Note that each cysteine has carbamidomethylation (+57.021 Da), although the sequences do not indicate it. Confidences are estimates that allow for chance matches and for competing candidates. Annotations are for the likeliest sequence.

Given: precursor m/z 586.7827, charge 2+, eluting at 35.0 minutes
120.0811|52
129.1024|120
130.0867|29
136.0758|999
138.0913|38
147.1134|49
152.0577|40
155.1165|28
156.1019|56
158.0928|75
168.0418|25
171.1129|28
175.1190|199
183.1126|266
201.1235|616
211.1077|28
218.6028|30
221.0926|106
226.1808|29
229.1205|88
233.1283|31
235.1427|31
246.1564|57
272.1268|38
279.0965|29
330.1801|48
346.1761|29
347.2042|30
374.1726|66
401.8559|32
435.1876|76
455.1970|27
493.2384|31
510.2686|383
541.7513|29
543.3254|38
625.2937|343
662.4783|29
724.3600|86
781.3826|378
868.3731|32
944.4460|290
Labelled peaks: y1 +R (175.1190), y2 +A (246.1564), y3 +T (347.2042), y4 +Y (510.2686), y5 +D (625.2937), y6 +V (724.3600), y7 +G (781.3826), y8 +Y (944.4460), b2 +EV (229.1205), y1-NH3 (158.0928), y3-NH3 (330.1801), y4-NH3 (493.2384), b2-H2O (211.1077), b3-H2O (374.1726), a2 (201.1235), int(YG) (221.0926), int(GVD) (272.1268), int(DY) (279.0965), int(YGVD) (435.1876), imm(Y) (136.0758)
Candidate: EVYGVDYTAR 99%
Calculated mass: 1171.5510 Da | Error: -0.1 ppm | Intensity explained: 79% | Backbone bonds with an ion: 8 of 9 | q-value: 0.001 | Organism: Planoprotostelium fungivorum | Measured neutral mass: 1171.551 Da | Order not fixed by the main ion series: E1-V2

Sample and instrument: Cleavage enzyme: trypsin. Spectra from Q Exactive HF.